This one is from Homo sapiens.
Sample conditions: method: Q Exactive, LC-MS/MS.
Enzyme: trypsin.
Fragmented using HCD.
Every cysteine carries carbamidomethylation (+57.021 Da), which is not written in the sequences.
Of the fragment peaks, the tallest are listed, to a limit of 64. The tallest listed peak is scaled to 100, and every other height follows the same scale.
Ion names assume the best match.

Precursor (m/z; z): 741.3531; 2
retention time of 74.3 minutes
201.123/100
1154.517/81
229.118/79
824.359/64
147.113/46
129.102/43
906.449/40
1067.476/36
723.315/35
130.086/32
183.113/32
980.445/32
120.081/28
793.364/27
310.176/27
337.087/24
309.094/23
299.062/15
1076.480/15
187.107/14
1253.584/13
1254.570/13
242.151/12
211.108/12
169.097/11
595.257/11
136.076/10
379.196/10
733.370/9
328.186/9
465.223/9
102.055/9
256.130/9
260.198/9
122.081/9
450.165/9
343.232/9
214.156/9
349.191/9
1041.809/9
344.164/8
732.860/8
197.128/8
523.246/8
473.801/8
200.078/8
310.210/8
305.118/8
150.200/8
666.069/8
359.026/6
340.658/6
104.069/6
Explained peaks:
a(1) 102.06
y(1)-H2O 129.10
y(1)-NH3 130.09
y(1) 147.11
internal-VS-H2O 169.10
internal-VS 187.11
a(2) 201.12
b(2)-H2O 211.11
b(2) 229.12
b(3)-H2O 310.18
b(3) 328.19
y(3) 349.19
y(5) 595.26
y(7) 723.32
y(8) 824.36
y(10) 980.45
y(11) 1067.48
y(12) 1154.52
y(13) 1253.58
Proposed sequence: EVVSSGVTGAMDMAK
Probability correct: 99%
Not ruled out: none close
Modifications: none
Precursor mass error: +1.0 ppm
Source protein: Perilipin-4 (PLIN4, Q96Q06)
Location: 137-151
Measured neutral mass: 1480.692 Da
Order taken from the database: E1-V2, G6-V7, G9-A10, M11-D12, M13-A14